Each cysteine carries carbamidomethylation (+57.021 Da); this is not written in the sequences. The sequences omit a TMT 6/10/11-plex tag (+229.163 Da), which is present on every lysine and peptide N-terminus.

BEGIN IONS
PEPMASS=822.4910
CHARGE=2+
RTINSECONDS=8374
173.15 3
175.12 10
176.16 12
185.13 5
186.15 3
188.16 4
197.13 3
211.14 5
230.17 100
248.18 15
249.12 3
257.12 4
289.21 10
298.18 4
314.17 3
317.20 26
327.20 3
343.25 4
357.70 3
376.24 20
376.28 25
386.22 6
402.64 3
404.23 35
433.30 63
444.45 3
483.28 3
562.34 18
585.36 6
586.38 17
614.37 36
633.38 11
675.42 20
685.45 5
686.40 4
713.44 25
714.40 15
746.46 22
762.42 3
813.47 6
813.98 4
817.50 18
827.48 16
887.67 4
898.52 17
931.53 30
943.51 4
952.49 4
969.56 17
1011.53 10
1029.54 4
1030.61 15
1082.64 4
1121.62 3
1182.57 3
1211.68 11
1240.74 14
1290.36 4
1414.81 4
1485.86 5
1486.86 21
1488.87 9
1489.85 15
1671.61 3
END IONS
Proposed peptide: SSPLVNAALEGK
Reliability: 0.99
Alternatives: none close
Mods: only the fixed ones | Molecular formula: C67[13C]8H128N16[15N]2O22 | Monoisotopic mass: 1642.9660 Da | Precursor error: +0.9 ppm | Bond coverage: 10 of 11 | Taxon: Homo sapiens | Neutral mass: 1642.967 Da
Fragment annotation:
185.13 → internal-AL
211.14 → internal-PL
230.17 → tag ion
257.12 → internal-NAA
289.21 → a1
298.18 → internal-SPL
314.17 → internal-ALE
317.20 → b1
327.20 → internal-LVN
376.24 → a2
376.28 → y1
386.22 → b2-18
404.23 → b2
433.30 → y2
483.28 → b3-18
562.34 → y3
586.38 → a4
614.37 → b4
675.42 → y4
685.45 → a5
713.44 → b5
746.46 → y5
813.98 → precursor-17^2+
817.50 → y6
827.48 → b6
898.52 → b7
931.53 → y7
969.56 → b8
1030.61 → y8
1082.64 → b9
1211.68 → b10
1240.74 → y10

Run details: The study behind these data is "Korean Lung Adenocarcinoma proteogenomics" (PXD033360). The sample comes from Homo sapiens. Sample details: material: lung tissue; clinical group: never-smoker lung adenocarcinoma without EGFR or ALK alteration; extract: tryptic peptides, high-pH reversed-phase fraction, global proteome; fraction: 5. Proteins were proteolysed with trypsin. The instrument was Q Exactive, and the fragmentation method was HCD.